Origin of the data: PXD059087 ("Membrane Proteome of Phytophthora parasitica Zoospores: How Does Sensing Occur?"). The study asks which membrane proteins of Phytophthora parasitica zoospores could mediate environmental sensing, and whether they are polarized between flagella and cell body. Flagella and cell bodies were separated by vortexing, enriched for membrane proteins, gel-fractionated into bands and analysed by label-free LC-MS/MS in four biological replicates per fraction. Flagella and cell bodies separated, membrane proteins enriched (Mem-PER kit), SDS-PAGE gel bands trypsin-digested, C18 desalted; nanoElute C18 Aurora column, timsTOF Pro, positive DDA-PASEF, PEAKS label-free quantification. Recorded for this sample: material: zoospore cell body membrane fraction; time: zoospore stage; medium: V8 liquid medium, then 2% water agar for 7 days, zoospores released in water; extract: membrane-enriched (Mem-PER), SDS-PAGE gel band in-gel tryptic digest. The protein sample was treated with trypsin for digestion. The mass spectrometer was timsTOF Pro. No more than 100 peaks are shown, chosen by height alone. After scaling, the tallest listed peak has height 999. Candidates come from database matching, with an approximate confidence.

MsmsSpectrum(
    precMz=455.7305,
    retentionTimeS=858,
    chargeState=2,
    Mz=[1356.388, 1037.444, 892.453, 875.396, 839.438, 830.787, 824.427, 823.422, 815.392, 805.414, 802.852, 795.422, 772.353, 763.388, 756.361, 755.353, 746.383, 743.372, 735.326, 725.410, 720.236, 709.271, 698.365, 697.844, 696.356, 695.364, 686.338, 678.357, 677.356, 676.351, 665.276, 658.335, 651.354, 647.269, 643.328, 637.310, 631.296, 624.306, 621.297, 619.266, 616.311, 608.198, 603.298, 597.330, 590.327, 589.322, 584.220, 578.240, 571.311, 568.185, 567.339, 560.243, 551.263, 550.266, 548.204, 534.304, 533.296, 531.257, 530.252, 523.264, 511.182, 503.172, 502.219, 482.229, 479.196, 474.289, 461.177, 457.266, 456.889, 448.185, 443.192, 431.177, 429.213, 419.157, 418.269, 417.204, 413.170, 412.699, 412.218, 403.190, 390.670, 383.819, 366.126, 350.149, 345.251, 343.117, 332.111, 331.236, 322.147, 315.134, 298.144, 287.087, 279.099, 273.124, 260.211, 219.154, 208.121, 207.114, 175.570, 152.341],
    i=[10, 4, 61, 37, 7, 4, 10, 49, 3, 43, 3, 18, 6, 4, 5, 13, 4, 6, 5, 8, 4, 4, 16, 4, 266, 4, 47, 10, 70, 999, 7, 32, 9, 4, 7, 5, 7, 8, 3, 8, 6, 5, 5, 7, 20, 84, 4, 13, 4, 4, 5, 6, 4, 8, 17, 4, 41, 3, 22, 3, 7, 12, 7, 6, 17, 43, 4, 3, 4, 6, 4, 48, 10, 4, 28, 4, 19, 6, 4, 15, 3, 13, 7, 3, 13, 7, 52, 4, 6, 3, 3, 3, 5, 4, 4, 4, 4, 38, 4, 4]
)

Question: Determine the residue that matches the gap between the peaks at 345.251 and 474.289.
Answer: Gap: 129.038 | Match: glutamate (E) | Residue mass: 129.043

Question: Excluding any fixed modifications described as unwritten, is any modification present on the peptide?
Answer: None to report.

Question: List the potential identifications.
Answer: SFSDEVVK
ID confidence: 99%

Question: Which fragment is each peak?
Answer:
ion	m/z
a2	207.114
int. SDE	332.111
y3	345.251
y7^2	412.218
b4-18	419.157
int. SDEV	431.177
y4	474.289
b5-18	548.204
y5-18	571.311
y5	589.322
y5 M+1	590.327
b6-18	647.269
y6-18	658.335
b6	665.276
y6	676.351
y6 M+1	677.356
y6 M+2	678.357
y7-18	805.414
y7	823.422
y7 M+1	824.427

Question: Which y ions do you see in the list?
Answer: y3, y4, y5, y6 and y7.

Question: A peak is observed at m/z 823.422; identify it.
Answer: m/z 823.422 is assigned as y7, that is, the last 7 residues (FSDEVVK), charge 1+.

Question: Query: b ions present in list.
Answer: b6.